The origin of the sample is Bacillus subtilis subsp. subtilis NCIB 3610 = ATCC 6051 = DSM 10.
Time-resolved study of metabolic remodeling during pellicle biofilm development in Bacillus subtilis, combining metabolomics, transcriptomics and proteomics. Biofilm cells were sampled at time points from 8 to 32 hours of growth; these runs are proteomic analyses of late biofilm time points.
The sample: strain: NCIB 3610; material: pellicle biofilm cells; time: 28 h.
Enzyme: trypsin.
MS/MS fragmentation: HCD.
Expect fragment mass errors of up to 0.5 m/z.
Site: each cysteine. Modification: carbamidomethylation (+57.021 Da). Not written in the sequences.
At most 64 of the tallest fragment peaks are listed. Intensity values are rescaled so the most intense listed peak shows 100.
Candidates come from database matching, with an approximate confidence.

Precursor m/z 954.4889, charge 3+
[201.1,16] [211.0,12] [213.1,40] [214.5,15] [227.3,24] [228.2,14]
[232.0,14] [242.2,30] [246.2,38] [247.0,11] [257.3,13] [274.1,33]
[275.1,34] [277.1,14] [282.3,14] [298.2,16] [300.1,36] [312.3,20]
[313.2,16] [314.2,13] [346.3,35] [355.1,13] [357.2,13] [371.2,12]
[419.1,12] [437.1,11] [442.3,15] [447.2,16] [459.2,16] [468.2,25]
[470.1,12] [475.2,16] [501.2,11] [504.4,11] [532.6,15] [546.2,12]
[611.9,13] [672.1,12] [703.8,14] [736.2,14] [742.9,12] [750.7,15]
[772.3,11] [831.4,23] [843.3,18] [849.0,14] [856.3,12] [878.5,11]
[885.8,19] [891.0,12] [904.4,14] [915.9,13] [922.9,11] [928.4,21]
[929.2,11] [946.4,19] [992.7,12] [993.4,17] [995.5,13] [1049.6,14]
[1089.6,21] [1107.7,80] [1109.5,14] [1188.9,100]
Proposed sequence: VISWYDNESGYSNRVVDLAAYIAKK
Match confidence: almost certain, 99%
Modified residues: none
Monoisotopic mass: 2860.4396 Da
Backbone bonds with an ion: 8 of 24
Species: Bacillus subtilis
Neutral mass: 2860.445 Da
Peak labels:
[201.1,16] [unassigned] [211.0,12] [unassigned] [213.1,40] [b2] [214.5,15] [unassigned] [227.3,24] [unassigned] [228.2,14] [unassigned]
[232.0,14] [unassigned] [242.2,30] [unassigned] [246.2,38] [unassigned] [247.0,11] [unassigned] [257.3,13] [unassigned] [274.1,33] [unassigned]
[275.1,34] [y2] [277.1,14] [unassigned] [282.3,14] [unassigned] [298.2,16] [unassigned] [300.1,36] [b3] [312.3,20] [unassigned]
[313.2,16] [unassigned] [314.2,13] [unassigned] [346.3,35] [y3] [355.1,13] [unassigned] [357.2,13] [unassigned] [371.2,12] [unassigned]
[419.1,12] [unassigned] [437.1,11] [unassigned] [442.3,15] [unassigned] [447.2,16] [unassigned] [459.2,16] [y4] [468.2,25] [b4-H2O]
[470.1,12] [unassigned] [475.2,16] [unassigned] [501.2,11] [unassigned] [504.4,11] [unassigned] [532.6,15] [unassigned] [546.2,12] [y10 2+]
[611.9,13] [unassigned] [672.1,12] [unassigned] [703.8,14] [unassigned] [736.2,14] [unassigned] [742.9,12] [unassigned] [750.7,15] [unassigned]
[772.3,11] [unassigned] [831.4,23] [unassigned] [843.3,18] [unassigned] [849.0,14] [unassigned] [856.3,12] [unassigned] [878.5,11] [unassigned]
[885.8,19] [b15 2+] [891.0,12] [unassigned] [904.4,14] [unassigned] [915.9,13] [unassigned] [922.9,11] [unassigned] [928.4,21] [unassigned]
[929.2,11] [unassigned] [946.4,19] [unassigned] [992.7,12] [unassigned] [993.4,17] [b17 2+] [995.5,13] [unassigned] [1049.6,14] [b18 2+ or y19 2+]
[1089.6,21] [unassigned] [1107.7,80] [unassigned] [1109.5,14] [unassigned] [1188.9,100] [y21 2+]